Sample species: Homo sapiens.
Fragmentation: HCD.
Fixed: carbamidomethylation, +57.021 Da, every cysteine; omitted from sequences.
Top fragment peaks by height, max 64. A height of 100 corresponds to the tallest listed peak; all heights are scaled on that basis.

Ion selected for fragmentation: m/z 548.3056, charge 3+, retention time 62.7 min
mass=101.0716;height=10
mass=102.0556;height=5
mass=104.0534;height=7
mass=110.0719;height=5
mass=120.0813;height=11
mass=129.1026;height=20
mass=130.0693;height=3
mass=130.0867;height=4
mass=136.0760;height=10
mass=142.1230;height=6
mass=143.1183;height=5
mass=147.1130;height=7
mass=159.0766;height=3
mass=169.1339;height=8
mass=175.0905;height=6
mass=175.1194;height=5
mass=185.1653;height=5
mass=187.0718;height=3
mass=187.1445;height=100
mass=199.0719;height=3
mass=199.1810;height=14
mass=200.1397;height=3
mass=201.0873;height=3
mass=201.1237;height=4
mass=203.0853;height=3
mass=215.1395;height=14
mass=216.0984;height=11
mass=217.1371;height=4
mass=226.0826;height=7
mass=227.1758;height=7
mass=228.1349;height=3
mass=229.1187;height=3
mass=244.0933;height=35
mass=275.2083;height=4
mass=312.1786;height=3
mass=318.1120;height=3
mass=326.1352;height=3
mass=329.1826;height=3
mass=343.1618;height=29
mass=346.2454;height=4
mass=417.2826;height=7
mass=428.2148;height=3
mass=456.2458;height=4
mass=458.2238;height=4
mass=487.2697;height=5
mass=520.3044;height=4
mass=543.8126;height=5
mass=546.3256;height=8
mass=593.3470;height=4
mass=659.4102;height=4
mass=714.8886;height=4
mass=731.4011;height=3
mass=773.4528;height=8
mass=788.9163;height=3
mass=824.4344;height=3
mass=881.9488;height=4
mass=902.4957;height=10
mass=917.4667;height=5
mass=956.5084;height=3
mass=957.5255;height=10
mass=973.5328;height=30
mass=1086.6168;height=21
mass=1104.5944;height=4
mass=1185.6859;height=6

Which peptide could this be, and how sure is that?
TINEVIAENLEAAKK - 99%

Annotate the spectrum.
102.0556 is imm(E), 129.1026 is y1-H2O, 130.0867 is y1-NH3, 147.1130 is y1, 187.1445 is a2, 200.1397 is int AK, 201.0873 is int AE, 201.1237 is int EV-CO, 215.1395 is b2, 216.0984 is int NE-CO, 226.0826 is int NE-H2O, 228.1349 is int IN, 229.1187 is int EV, 244.0933 is int NE, 275.2083 is y2, 329.1826 is b3, 343.1618 is int NEV, 346.2454 is y3, 417.2826 is y4, 428.2148 is int IAEN, 456.2458 is int INEV, 458.2238 is b4, 487.2697 is y9^2, 543.8126 is y10^2, 546.3256 is y5, 593.3470 is y11^2, 659.4102 is y6, 714.8886 is y13^2, 773.4528 is y7, 902.4957 is y8, 956.5084 is y9-NH3, 973.5328 is y9, 1086.6168 is y10, 1185.6859 is y11

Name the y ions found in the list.
y1, y2, y3, y4, y5, y6, y7, y8, y9, y10, y11 and y13.

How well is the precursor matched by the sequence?
Calculated m/z: 548.3052; error: +0.7 ppm.

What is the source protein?
Catenin delta-1 (CTNND1, O60716), residues 781 to 795.